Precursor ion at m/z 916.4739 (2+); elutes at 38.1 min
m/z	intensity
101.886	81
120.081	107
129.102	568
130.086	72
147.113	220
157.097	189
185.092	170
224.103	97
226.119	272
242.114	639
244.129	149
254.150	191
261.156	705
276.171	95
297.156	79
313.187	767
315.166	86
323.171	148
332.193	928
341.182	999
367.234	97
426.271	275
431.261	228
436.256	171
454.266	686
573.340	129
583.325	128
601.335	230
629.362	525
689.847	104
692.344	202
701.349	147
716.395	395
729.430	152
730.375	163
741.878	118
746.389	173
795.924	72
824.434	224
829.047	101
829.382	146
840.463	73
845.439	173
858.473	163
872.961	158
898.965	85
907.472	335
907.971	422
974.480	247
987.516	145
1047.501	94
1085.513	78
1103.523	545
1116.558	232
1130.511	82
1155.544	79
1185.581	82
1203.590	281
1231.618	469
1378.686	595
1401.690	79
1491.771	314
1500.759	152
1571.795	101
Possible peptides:
- SPGVIFKEEESPTVANK, very high, 99%
PTMs: none | Elemental formula: C81H130N20O28 | Monoisotopic mass: 1830.9363 Da | Cleavages seen: 15 of 16 | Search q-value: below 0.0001 | From protein: DNA-directed RNA polymerase subunit beta (rpoB, A0AA86AJL6) | Organism: Sulfurospirillum multivorans | Observed mass: 1830.933 Da | Order taken from the database: P12-T13
Peak identities: imm. F at 120.081, y1-H2O at 129.102, y1-NH3 at 130.086, y1 at 147.113, a2 at 157.097, b2 at 185.092, b3-H2O at 224.103, b3 at 242.114, y2-NH3 at 244.129, internal-PGV at 254.150, y2 at 261.156, internal-FK at 276.171, a4 at 313.187, y3-NH3 at 315.166, b4-H2O at 323.171, y3 at 332.193, b4 at 341.182, internal-PGVI at 367.234, a5 at 426.271, y4 at 431.261, b5-H2O at 436.256, b5 at 454.266, a6 at 573.340, b6-H2O at 583.325, b6 at 601.335, y6 at 629.362, y12²⁺ at 689.847, b13-H2O²⁺ at 692.344, b13²⁺ at 701.349, y7 at 716.395, b7 at 729.430, b14-H2O²⁺ at 741.878, y13²⁺ at 746.389, y14²⁺ at 795.924, y15²⁺ at 824.434, b8-H2O at 840.463, y8 at 845.439, b8 at 858.473, y16²⁺ at 872.961, parent-H2O²⁺ at 907.472, parent-NH3²⁺ at 907.971, y9 at 974.480, b9 at 987.516, y10-H2O at 1085.513, y10 at 1103.523, b10 at 1116.558, b11-H2O at 1185.581, b11 at 1203.590, y11 at 1231.618, y12 at 1378.686, b13 at 1401.690, y13 at 1491.771, b14 at 1500.759, b15 at 1571.795

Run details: Species listed for the study: Sulfurospirillum multivorans and Sulfurospirillum cavolei NBRC 109482. The sample: material: cells; extract: crude extract, short SDS gel cleanup. Protease used: trypsin. The fragmentation method was HCD, and the measurements were made on Orbitrap Fusion.